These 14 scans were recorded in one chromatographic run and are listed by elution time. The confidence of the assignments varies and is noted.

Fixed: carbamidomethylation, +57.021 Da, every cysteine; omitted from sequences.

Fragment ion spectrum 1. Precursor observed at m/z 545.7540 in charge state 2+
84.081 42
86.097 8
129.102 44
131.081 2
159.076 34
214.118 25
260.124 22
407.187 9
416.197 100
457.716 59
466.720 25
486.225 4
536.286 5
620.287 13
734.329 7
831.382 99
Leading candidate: TGTPNTAEGDK
Estimated confidence: 90%
Alternative assignments: none close
Elemental formula: C43H71N13O20
Calculated mass: 1089.4938 Da
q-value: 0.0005
Protein: DNA-binding dual transcriptional regulator OmpR (ompR, Q88R87)
Location: 2-12
Fragment matches:
84.081 42 K-NH3 immonium
86.097 8 unassigned
129.102 44 y1-H2O
131.081 2 a2
159.076 34 b2
214.118 25 unassigned
260.124 22 b3
407.187 9 y8-H2O++
416.197 100 y8++
457.716 59 y9-H2O++
466.720 25 y9++
486.225 4 y10-H2O++
536.286 5 unassigned
620.287 13 y6
734.329 7 y7
831.382 99 y8

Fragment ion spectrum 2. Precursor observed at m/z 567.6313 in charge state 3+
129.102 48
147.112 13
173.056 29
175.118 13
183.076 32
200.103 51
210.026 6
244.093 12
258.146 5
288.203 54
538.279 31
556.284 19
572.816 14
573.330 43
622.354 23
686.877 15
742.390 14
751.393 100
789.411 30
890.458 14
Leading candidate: AQEEVAKDKEGLVER
Estimated confidence: 90%
Alternative assignments: none close
Elemental formula: C71H121N21O27
Calculated mass: 1699.8741 Da
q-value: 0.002
Protein: Chaperone protein HtpG (htpG, Q88FB9)
Location: 507-521
Fragment matches:
129.102 48 unassigned
147.112 13 unassigned
173.056 29 unassigned
175.118 13 y1
183.076 32 b2-NH3
200.103 51 b2
210.026 6 unassigned
244.093 12 unassigned
258.146 5 int(KE)
288.203 54 unassigned
538.279 31 unassigned
556.284 19 unassigned
572.816 14 y10++
573.330 43 y5
622.354 23 y11++
686.877 15 y12++
742.390 14 y13-H2O++
751.393 100 y13++
789.411 30 unassigned
890.458 14 unassigned

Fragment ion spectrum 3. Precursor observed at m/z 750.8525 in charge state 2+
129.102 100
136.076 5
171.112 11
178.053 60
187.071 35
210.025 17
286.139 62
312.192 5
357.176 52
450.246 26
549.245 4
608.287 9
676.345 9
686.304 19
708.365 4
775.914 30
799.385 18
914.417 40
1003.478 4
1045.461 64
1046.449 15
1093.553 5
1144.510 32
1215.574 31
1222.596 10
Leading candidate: GEVAVMDIHDETGK
Estimated confidence: 99%
Alternative assignments: none close
Elemental formula: C62H101N17O24S
Calculated mass: 1499.6926 Da
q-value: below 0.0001
Protein: DNA-directed RNA polymerase subunit beta (rpoB, Q88QP2)
Location: 252-265
Fragment matches:
129.102 100 y1-H2O
136.076 5 unassigned
171.112 11 int(VA)
178.053 60 unassigned
187.071 35 b2
210.025 17 unassigned
286.139 62 b3
312.192 5 unassigned
357.176 52 b4
450.246 26 unassigned
549.245 4 y5
608.287 9 y11++
676.345 9 unassigned
686.304 19 y6
708.365 4 unassigned
775.914 30 unassigned
799.385 18 y7
914.417 40 y8
1003.478 4 unassigned
1045.461 64 y9
1046.449 15 unassigned
1093.553 5 unassigned
1144.510 32 y10
1215.574 31 y11
1222.596 10 unassigned

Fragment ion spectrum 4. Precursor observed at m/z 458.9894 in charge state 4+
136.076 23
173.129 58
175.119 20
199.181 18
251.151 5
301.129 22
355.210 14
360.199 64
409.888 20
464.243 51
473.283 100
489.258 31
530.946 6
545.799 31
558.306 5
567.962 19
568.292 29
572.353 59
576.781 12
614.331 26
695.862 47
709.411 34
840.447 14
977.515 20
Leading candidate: GGQTVYHIHMHVLGQR
Estimated confidence: 99%
Alternative assignments: none close
Elemental formula: C80H125N27O21S
Calculated mass: 1831.9264 Da
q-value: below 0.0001
Protein: Aminoacyl-adenylate hydrolase/purine nucleoside phosphoramidase (hinT, Q88QR0)
Location: 90-105
Fragment matches:
136.076 23 Y immonium
173.129 58 unassigned
175.119 20 y1
199.181 18 unassigned
251.151 5 int(HI)
301.129 22 int(YH)
355.210 14 y6++
360.199 64 y3
409.888 20 y10+++
464.243 51 y11+++
473.283 100 y4
489.258 31 y8++
530.946 6 y13+++
545.799 31 y9++
558.306 5 unassigned
567.962 19 unassigned
568.292 29 unassigned
572.353 59 y5
576.781 12 unassigned
614.331 26 y10++
695.862 47 y11++
709.411 34 y6
840.447 14 y7
977.515 20 y8

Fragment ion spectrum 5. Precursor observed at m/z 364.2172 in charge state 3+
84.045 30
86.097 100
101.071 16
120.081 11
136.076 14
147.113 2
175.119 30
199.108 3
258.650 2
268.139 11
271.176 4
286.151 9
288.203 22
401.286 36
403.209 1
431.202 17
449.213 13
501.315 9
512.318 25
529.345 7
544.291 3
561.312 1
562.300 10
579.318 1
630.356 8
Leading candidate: ERYLQLIR
Estimated confidence: 99%
Alternative assignments: none close
Elemental formula: C49H83N15O13
Calculated mass: 1089.6295 Da
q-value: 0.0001
Protein: Phosphogluconate dehydratase (edd, Q88P43)
Location: 21-28
Fragment matches:
84.045 30 E-H2O immonium
86.097 100 L/I immonium
101.071 16 Q immonium
120.081 11 unassigned
136.076 14 Y immonium
147.113 2 unassigned
175.119 30 y1
199.108 3 unassigned
258.650 2 unassigned
268.139 11 b2-H2O
271.176 4 y2-NH3
286.151 9 b2
288.203 22 y2
401.286 36 y3
403.209 1 unassigned
431.202 17 b3-H2O
449.213 13 b3
501.315 9 unassigned
512.318 25 y4-NH3
529.345 7 y4
544.291 3 b4-H2O
561.312 1 int(RYLQ)
562.300 10 b4
579.318 1 unassigned
630.356 8 unassigned

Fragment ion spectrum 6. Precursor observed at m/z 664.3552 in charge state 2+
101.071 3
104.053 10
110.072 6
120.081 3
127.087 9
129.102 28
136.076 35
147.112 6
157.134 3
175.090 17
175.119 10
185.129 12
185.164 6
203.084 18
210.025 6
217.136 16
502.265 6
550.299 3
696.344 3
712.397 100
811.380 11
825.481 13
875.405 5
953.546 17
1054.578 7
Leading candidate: AMATGALPLPETR
Estimated confidence: 99%
Alternative assignments: none close
Elemental formula: C57H98N16O18S
Calculated mass: 1326.6966 Da
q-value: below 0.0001
Protein: Uncharacterized protein (PP_2874, Q88IX5)
Location: 85-97
Fragment matches:
101.071 3 unassigned
104.053 10 M immonium
110.072 6 unassigned
120.081 3 unassigned
127.087 9 unassigned
129.102 28 unassigned
136.076 35 unassigned
147.112 6 unassigned
157.134 3 int(AL-CO)
175.090 17 a2
175.119 10 y1
185.129 12 int(AL)
185.164 6 unassigned
203.084 18 b2
210.025 6 unassigned
217.136 16 unassigned
502.265 6 y4
550.299 3 unassigned
696.344 3 unassigned
712.397 100 y6
811.380 11 unassigned
825.481 13 y7
875.405 5 unassigned
953.546 17 y9
1054.578 7 y10

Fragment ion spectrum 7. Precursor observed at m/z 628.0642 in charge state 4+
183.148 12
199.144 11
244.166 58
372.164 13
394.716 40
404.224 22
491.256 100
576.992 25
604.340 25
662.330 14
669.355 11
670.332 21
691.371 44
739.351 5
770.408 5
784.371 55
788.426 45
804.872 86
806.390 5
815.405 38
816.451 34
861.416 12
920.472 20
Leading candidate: VLDTHKEPELDESDLPSLSASAR
Estimated confidence: 90%
Alternative assignments: none close
Elemental formula: C106H173N29O41
Calculated mass: 2508.2344 Da
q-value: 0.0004
Protein: Cell division protein ZipA (zipA, Q88F24)
Location: 62-84
Fragment matches:
183.148 12 unassigned
199.144 11 unassigned
244.166 58 unassigned
372.164 13 unassigned
394.716 40 y8++
404.224 22 y4
491.256 100 y5
576.992 25 unassigned
604.340 25 y6
662.330 14 unassigned
669.355 11 unassigned
670.332 21 unassigned
691.371 44 y7
739.351 5 unassigned
770.408 5 y8-H2O
784.371 55 unassigned
788.426 45 y8
804.872 86 b14++
806.390 5 unassigned
815.405 38 unassigned
816.451 34 unassigned
861.416 12 b15++
920.472 20 unassigned

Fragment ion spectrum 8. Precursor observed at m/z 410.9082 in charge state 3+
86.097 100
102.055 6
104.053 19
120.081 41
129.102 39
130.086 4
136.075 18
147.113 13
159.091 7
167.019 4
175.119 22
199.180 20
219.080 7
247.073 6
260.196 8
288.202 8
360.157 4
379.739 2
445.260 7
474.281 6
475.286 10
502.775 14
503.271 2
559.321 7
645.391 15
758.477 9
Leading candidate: LLDMLAKGELK
Estimated confidence: 99%
Alternative assignments: none close
Elemental formula: C55H99N13O16S
Calculated mass: 1229.7053 Da
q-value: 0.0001
Protein: Adenosylhomocysteinase (ahcY, A5WA09)
Location: 172-182
Fragment matches:
86.097 100 L/I immonium
102.055 6 E immonium
104.053 19 M immonium
120.081 41 unassigned
129.102 39 y1-H2O
130.086 4 y1-NH3
136.075 18 unassigned
147.113 13 y1
159.091 7 unassigned
167.019 4 unassigned
175.119 22 unassigned
199.180 20 a2
219.080 7 int(DM-CO)
247.073 6 int(DM)
260.196 8 y2
288.202 8 unassigned
360.157 4 int(LDM)
379.739 2 y7++
445.260 7 y8++
474.281 6 unassigned
475.286 10 unassigned
502.775 14 y9++
503.271 2 unassigned
559.321 7 y10++
645.391 15 y6
758.477 9 y7

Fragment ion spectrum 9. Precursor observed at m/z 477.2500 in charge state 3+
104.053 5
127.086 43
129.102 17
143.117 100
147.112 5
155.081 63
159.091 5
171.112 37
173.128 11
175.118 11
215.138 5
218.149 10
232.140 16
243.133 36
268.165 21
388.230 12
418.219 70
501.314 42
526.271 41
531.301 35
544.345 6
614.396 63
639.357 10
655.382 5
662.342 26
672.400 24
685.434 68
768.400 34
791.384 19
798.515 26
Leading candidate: SRPQGLEMLWGR
Estimated confidence: 99%
Alternative assignments: none close
Elemental formula: C62H100N20O17S
Calculated mass: 1428.7296 Da
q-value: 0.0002
Protein: Sel1 repeat family protein (PP_2386, Q88KA4)
Location: 221-232
Fragment matches:
104.053 5 M immonium
127.086 43 unassigned
129.102 17 unassigned
143.117 100 unassigned
147.112 5 unassigned
155.081 63 unassigned
159.091 5 W immonium
171.112 37 unassigned
173.128 11 unassigned
175.118 11 y1
215.138 5 unassigned
218.149 10 unassigned
232.140 16 y2
243.133 36 unassigned
268.165 21 unassigned
388.230 12 unassigned
418.219 70 y3
501.314 42 unassigned
526.271 41 b5
531.301 35 y4
544.345 6 unassigned
614.396 63 unassigned
639.357 10 b6
655.382 5 unassigned
662.342 26 y5
672.400 24 unassigned
685.434 68 unassigned
768.400 34 b7
791.384 19 y6
798.515 26 unassigned
Probably co-isolated: GPLALLVNR/2 at m/z 476.80, with b2 155.081, b3 268.165, y3 388.230, y4 501.314, y5 614.396, y6 685.434, y7 798.515

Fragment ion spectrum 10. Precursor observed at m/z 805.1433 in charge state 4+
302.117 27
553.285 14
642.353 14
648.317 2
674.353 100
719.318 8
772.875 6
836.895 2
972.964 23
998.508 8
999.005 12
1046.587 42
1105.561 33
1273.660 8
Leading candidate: ALRDGFMAAHFQAQQSGQPAPAVQVFDSSR
Estimated confidence: 60%
Alternative assignments: none close
Fragment matches:
302.117 27 unassigned
553.285 14 y10++
642.353 14 unassigned
648.317 2 unassigned
674.353 100 unassigned
719.318 8 unassigned
772.875 6 b14++
836.895 2 b15++
972.964 23 b18++
998.508 8 unassigned
999.005 12 unassigned
1046.587 42 unassigned
1105.561 33 y10
1273.660 8 y12

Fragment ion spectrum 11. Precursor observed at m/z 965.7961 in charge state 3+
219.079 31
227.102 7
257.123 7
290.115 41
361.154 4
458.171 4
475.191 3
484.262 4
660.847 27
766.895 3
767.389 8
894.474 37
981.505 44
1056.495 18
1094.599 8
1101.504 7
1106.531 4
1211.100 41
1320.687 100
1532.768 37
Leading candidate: SMAANPIVFACSNPDPEISPELAHATR
Estimated confidence: 90%
Alternative assignments: none close
Elemental formula: C124H195N35O41S2
Calculated mass: 2894.3691 Da
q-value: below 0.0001
Protein: NADP-dependent malic enzyme (maeB, Q88CU5)
Location: 273-299
Fragment matches:
219.079 31 b2
227.102 7 int(PE)
257.123 7 int(AAN)
290.115 41 b3
361.154 4 b4
458.171 4 b5-NH3
475.191 3 b5
484.262 4 y4
660.847 27 y12++
766.895 3 y14++
767.389 8 unassigned
894.474 37 y8
981.505 44 y9
1056.495 18 y19++
1094.599 8 y10
1101.504 7 unassigned
1106.531 4 unassigned
1211.100 41 y22++
1320.687 100 y12
1532.768 37 y14

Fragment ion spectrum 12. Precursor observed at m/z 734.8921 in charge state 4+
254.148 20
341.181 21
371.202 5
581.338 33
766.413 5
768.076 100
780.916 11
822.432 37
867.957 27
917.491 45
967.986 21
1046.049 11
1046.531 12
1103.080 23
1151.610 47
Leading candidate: ISATVYPGGSGIVDIEREVNLGQPIHSK
Estimated confidence: 90%
Alternative assignments: none close
Elemental formula: C129H210N36O42
Calculated mass: 2935.5403 Da
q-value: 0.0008
Protein: endopeptidase La (PP_0680, Q88Q18)
Location: 588-615
Fragment matches:
254.148 20 b3-H2O
341.181 21 unassigned
371.202 5 y3
581.338 33 y5
766.413 5 y7
768.076 100 y22+++
780.916 11 unassigned
822.432 37 y23+++
867.957 27 y15++
917.491 45 y16++
967.986 21 unassigned
1046.049 11 y19++
1046.531 12 unassigned
1103.080 23 y21++
1151.610 47 y22++

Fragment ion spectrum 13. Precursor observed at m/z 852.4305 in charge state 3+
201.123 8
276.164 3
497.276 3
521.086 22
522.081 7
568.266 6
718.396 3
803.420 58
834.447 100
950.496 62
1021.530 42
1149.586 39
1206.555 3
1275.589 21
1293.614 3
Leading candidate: KQLEAYADDTASIQAFGEEVITR
Estimated confidence: 90%
Alternative assignments: none close
Elemental formula: C111H175N29O40
Calculated mass: 2554.2551 Da
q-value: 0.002
Protein: Methylenetetrahydrofolate reductase (metF, Q88D51)
Location: 238-260
Fragment matches:
201.123 8 int(SI)
276.164 3 y2
497.276 3 unassigned
521.086 22 unassigned
522.081 7 unassigned
568.266 6 b10++
718.396 3 unassigned
803.420 58 y7
834.447 100 unassigned
950.496 62 y8
1021.530 42 y9
1149.586 39 y10
1206.555 3 b11
1275.589 21 b12-H2O
1293.614 3 b12

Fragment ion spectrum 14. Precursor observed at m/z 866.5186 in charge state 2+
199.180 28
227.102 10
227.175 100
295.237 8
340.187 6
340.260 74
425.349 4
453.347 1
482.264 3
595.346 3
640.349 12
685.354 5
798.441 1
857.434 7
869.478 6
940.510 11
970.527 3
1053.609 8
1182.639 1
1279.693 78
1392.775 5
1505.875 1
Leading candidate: LLLLPEIAALFDLYK
Estimated confidence: 99%
Alternative assignments: none close
Elemental formula: C86H138N16O21
Calculated mass: 1731.0222 Da
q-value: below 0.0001
Protein: ATP synthase subunit delta (atpH, Q88BX1)
Location: 87-101
Fragment matches:
199.180 28 a2
227.102 10 int(PE)
227.175 100 b2
295.237 8 unassigned
340.187 6 int(LPE)
340.260 74 b3
425.349 4 a4
453.347 1 b4
482.264 3 int(PEIAA)
595.346 3 int(PEIAAL)
640.349 12 y11++
685.354 5 y5
798.441 1 y6
857.434 7 unassigned
869.478 6 y7
940.510 11 y8
970.527 3 unassigned
1053.609 8 unassigned
1182.639 1 y10
1279.693 78 y11
1392.775 5 y12
1505.875 1 unassigned

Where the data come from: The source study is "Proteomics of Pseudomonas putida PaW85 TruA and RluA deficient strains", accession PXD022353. Sample organism: Pseudomonas putida KT2440. The digestion used trypsin. Instrument used: LTQ Orbitrap XL.